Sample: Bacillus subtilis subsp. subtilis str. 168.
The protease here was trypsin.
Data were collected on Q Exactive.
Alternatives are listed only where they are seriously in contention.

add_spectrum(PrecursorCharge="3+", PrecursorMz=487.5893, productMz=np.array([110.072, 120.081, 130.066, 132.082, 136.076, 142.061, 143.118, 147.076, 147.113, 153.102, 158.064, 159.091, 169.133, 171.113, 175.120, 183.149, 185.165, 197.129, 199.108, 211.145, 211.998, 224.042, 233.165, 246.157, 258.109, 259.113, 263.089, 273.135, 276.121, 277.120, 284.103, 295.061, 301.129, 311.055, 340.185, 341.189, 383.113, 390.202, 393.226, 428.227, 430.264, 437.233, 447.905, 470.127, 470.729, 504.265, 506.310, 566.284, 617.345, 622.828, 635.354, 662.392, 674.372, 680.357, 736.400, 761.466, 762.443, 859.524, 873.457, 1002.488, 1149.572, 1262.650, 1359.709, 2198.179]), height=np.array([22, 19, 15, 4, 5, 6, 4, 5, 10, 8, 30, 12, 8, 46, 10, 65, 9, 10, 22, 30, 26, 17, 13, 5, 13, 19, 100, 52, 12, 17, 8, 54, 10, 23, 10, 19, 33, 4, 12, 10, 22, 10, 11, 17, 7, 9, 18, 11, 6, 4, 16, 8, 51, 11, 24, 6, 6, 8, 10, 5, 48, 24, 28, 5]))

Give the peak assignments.
110.072: immonium H | 120.081: immonium F | 171.113: a2 | 175.120: y1 | 199.108: b2 | 246.157: y2 | 390.202: IFE internal | 393.226: y3 | 428.227: y7-H2O^2 | 437.233: y7^2 | 506.310: y4 | 566.284: y9-H2O^2 | 617.345: y5-H2O | 622.828: y10-H2O^2 | 635.354: y5 | 680.357: y11^2 | 736.400: y6 | 873.457: y7 | 1149.572: y9 | 1262.650: y10 | 1359.709: y11

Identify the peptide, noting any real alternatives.
TPIFEHTELFAR - 99%

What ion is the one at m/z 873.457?
The identity of the m/z 873.457 peak is y7: the last 7 residues (HTELFAR), charge 1+.